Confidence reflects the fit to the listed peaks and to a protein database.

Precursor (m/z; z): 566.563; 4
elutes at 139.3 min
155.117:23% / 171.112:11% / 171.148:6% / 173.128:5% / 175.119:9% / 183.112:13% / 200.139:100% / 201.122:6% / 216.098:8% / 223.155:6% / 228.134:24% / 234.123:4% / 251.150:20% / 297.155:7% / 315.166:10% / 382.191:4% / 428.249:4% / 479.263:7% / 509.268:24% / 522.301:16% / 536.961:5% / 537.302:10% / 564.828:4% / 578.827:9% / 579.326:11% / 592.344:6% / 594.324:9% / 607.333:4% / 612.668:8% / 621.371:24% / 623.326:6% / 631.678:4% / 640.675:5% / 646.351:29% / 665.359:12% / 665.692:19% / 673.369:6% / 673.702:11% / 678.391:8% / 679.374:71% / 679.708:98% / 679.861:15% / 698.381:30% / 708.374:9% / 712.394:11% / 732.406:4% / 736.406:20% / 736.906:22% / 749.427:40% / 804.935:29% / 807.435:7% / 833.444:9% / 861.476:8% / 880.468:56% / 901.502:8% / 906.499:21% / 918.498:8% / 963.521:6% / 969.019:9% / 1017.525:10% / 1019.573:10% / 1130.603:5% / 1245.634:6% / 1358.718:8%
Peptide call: [Carbamidomethyl]-AVVTNLHLLDLHMQVSLFR, 0.70
Observed mass: 2262.223 Da
Matched peaks: 175.119: y1, 522.301: y4, 621.371: y5, 749.427: y6, 880.468: y7, 1017.525: y8, 509.268: y8++, 1130.603: y9, 1245.634: y10, 623.326: y10++, 1358.718: y11, 679.861: y11++, 736.406: y12++, 804.935: y13++, 536.961: y13+++, 861.476: y14++, 918.498: y15++, 612.668: y15+++, 969.019: y16++, 646.351: y16+++, 679.374: y17+++, 712.394: y18+++, 228.134: b2, 428.249: b4, 732.406: y6-NH3, 200.139: a2, 173.128: internal VT-CO, 183.112: internal VT-H2O, 201.122: internal VT, 216.098: internal TN, 223.155: internal LH-CO, 251.150: internal LH, 297.155: internal VTN-H2O, 315.166: internal VTN, 382.191: internal LHM, 479.263: internal HLLD, 679.708: y17+++ iso1, 736.906: y12++ iso1

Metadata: The biological source of the sample is Arabidopsis thaliana. The enzyme used for digestion was trypsin.